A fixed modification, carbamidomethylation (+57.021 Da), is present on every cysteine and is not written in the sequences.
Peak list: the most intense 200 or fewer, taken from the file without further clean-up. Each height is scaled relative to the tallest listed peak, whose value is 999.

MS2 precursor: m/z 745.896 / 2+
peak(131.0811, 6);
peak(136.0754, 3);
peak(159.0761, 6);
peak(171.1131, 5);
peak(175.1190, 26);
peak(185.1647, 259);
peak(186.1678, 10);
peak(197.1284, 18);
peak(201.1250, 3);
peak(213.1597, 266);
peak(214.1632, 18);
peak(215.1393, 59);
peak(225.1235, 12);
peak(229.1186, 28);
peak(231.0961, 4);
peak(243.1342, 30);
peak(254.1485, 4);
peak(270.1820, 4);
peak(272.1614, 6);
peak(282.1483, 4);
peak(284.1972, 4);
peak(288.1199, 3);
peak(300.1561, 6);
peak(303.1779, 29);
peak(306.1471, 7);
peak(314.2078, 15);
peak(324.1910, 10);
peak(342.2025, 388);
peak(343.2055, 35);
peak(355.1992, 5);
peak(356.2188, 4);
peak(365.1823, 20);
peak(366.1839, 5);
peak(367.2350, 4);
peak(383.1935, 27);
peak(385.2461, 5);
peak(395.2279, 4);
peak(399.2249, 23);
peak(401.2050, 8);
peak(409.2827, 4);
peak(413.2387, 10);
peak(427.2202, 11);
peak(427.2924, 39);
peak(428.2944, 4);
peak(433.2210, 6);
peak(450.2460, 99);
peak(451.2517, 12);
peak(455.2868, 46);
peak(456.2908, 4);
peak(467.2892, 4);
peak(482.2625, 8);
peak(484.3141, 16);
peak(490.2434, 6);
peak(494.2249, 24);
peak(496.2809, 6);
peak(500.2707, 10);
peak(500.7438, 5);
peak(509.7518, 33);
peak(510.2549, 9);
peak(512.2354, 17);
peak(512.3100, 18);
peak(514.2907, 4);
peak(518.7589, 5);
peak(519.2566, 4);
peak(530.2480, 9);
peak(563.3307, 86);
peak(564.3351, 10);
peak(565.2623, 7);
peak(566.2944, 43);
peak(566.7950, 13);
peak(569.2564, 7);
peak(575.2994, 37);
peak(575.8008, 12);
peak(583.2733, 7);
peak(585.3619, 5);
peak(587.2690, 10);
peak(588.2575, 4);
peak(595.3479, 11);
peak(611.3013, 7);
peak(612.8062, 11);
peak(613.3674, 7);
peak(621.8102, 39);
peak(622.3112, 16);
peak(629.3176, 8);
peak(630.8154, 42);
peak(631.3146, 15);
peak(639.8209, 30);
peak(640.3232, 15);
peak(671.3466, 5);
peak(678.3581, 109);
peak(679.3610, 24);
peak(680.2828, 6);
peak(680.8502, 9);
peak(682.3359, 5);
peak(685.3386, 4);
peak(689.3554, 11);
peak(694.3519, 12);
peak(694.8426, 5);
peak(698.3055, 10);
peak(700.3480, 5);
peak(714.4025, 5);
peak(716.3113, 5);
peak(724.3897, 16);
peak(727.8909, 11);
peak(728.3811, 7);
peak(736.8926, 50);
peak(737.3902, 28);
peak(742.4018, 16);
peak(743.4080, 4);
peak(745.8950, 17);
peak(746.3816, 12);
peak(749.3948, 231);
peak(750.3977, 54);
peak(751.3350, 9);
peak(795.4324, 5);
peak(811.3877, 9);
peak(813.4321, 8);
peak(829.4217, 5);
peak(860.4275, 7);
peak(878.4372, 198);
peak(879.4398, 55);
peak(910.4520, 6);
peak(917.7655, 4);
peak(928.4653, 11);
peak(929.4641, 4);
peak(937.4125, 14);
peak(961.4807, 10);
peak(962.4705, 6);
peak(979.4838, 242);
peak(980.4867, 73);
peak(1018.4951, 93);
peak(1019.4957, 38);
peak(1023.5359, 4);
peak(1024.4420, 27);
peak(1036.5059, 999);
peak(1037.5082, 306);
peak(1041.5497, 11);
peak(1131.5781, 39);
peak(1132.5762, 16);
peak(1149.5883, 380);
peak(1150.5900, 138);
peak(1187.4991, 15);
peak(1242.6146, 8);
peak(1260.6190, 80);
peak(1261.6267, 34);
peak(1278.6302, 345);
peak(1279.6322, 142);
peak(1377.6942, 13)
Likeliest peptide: LVEIGTEADIFQR 99%
Modifications: none
Molecular formula: C66H107N17O22
Monoisotopic mass: 1489.7777 Da
Bonds covered: 12 of 12
Protein: Glutathione import ATP-binding protein GsiA (gsiA2, A0A0D8FYC1)
Protein positions: 576-588
Protein's organism: Ferrimicrobium acidiphilum
Neutral mass: 1489.777 Da
Residues the ladder does not order: none
Fragment annotation: 131.0811 internal GT-CO | 159.0761 internal GT | 171.1131 internal IG | 175.1190 y1 | 185.1647 a2 | 186.1678 a2 13C | 201.1250 internal VE-CO | 213.1597 b2 | 214.1632 b2 13C | 215.1393 internal EI-CO | 225.1235 internal EI-H2O | 229.1186 internal VE | 231.0961 internal TE | 243.1342 internal EI | 254.1485 internal IGT-H2O | 272.1614 internal IGT | 288.1199 internal GTE | 300.1561 internal EIG | 303.1779 y2 | 314.2078 a3 | 324.1910 b3-H2O | 342.2025 b3 | 343.2055 b3 13C | 399.2249 internal VEIG | 401.2050 internal EIGT | 427.2924 a4 | 428.2944 a4 13C | 433.2210 y3-NH3 | 450.2460 y3 | 451.2517 y3 13C | 455.2868 b4 | 456.2908 b4 13C | 484.3141 a5 | 490.2434 y8++ | 509.7518 y9-H2O++ | 510.2549 y9-H2O++ 13C | 512.3100 b5 | 518.7589 y9++ | 519.2566 y9++ 13C | 563.3307 y4 | 564.3351 y4 13C | 566.2944 y10-H2O++ | 566.7950 y10-H2O++ 13C | 575.2994 y10++ | 575.8008 y10++ 13C | 595.3479 b6-H2O | 630.8154 y11-H2O++ | 631.3146 y11-H2O++ 13C | 639.8209 y11++ | 640.3232 y11++ 13C | 678.3581 y5 | 679.3610 y5 13C | 689.3554 y12++ | 714.4025 a7 | 724.3897 b7-H2O | 736.8926 prec-H2O++ | 737.3902 prec-H2O++ 13C | 742.4018 b7 | 743.4080 b7 13C | 745.8950 prec++ | 749.3948 y6 | 750.3977 y6 13C | 795.4324 b8-H2O | 813.4321 b8 | 860.4275 y7-H2O | 878.4372 y7 | 879.4398 y7 13C | 910.4520 b9-H2O | 928.4653 b9 | 929.4641 b9 13C | 961.4807 y8-H2O | 979.4838 y8 | 980.4867 y8 13C | 1018.4951 y9-H2O | 1019.4957 y9-H2O 13C | 1023.5359 b10-H2O | 1036.5059 y9 | 1037.5082 y9 13C | 1041.5497 b10 | 1131.5781 y10-H2O | 1132.5762 y10-H2O 13C | 1149.5883 y10 | 1150.5900 y10 13C | 1260.6190 y11-H2O | 1261.6267 y11-H2O 13C | 1278.6302 y11 | 1279.6322 y11 13C | 1377.6942 y12

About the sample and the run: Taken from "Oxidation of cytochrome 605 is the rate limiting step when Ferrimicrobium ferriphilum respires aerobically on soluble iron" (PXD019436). Source species: Ferrimicrobium acidiphilum DSM 19497. The proteins underwent trypsin digestion. Spectra were acquired by HCD fragmentation; the instrument was Orbitrap Fusion.